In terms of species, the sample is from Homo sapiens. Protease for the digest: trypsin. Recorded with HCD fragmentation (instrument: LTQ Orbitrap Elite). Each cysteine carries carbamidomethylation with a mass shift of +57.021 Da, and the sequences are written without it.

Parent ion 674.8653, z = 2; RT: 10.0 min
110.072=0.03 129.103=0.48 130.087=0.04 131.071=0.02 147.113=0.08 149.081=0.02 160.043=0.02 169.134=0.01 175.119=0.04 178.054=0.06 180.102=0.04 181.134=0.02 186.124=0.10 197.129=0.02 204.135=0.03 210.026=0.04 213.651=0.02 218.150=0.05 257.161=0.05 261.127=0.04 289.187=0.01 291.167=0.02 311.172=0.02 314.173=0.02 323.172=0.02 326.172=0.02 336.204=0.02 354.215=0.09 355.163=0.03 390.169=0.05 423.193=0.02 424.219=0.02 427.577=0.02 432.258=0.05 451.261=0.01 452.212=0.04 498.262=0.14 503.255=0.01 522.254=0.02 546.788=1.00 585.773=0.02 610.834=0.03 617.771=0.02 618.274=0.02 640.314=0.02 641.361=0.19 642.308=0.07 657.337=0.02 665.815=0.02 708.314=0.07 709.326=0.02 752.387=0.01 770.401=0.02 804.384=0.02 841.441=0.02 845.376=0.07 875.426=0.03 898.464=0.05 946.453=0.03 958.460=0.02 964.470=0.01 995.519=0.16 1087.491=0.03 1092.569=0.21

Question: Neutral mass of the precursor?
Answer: 1347.716 Da, where the mass equals 2 times (m/z − 1.00728).

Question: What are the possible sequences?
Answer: AGKPPGAEPPSAAAK (confidence 99%)

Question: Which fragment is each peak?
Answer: 129.103 y_1-H2O, 130.087 y_1-NH3, 147.113 y_1, 186.124 GK internal, 218.150 y_2, 257.161 b_3, 289.187 y_3, 323.172 PPGA internal, 336.204 b_4-H2O, 354.215 b_4, 355.163 PGAE internal, 424.219 PPSAA internal, 452.212 PPGAE internal, 498.262 y_11++, 546.788 y_12++, 610.834 y_13++, 641.361 y_7, 752.387 y_8-H2O, 770.401 y_8, 841.441 y_9, 898.464 y_10, 995.519 y_11, 1092.569 y_12

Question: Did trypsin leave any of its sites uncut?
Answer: Zero.

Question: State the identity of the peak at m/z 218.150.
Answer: What appears at m/z 218.150 is y_2, namely the last 2 residues (AK), charge 1+.

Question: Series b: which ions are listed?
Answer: b3 and b4.

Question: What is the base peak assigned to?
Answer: The signal at m/z 546.788 corresponds to y_12++, namely the last 12 residues (PPGAEPPSAAAK), charge 2+.